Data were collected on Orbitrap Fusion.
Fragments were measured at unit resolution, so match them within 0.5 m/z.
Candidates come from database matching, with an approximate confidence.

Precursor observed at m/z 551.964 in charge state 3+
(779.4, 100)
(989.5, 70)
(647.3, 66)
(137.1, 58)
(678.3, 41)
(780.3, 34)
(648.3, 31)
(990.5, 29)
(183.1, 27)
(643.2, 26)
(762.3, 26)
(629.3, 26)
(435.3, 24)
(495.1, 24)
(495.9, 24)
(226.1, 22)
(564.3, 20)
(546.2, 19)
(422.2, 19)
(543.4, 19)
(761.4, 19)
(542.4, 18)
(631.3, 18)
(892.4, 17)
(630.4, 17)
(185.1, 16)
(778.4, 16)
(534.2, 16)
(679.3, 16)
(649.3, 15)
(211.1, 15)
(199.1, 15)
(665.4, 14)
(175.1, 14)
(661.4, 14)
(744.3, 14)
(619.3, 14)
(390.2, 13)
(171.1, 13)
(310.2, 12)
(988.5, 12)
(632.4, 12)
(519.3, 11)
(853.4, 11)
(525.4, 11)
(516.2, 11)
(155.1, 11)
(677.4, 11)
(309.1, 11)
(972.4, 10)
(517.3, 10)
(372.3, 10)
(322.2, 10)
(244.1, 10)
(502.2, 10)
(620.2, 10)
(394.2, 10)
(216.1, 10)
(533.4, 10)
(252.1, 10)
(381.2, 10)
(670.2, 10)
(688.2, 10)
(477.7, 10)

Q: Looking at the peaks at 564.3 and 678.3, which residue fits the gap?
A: The step is 114.0; asparagine (N) has residue mass 114.0 and matches it.

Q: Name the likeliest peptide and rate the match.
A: ENGDK(+8)IPITNENR(+10)K(+8) (high, 99%)

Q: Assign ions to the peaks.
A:
779.4 y6
989.5 y8
647.3 b6-H2O
137.1 y1-H2O
678.3 y5
780.3 y6 isotope
648.3 b6-H2O isotope
990.5 y8 isotope
762.3 b7
435.3 y3
226.1 b2-H2O
564.3 y4
761.4 y6-H2O
892.4 y7
534.2 b5-H2O
679.3 y5 isotope
665.4 b6
744.3 b7-H2O
390.2 y6^2
155.1 y1
677.4 y11^2
244.1 b2
216.1 a2

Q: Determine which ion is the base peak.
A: m/z 779.4: y6, the last 6 residues (TNENRK), charge 1+.

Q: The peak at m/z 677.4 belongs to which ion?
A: Identity of m/z 677.4: y11^2 - the last 11 residues (DKIPITNENRK), charge 2+.

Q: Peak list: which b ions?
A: b2, b6 and b7.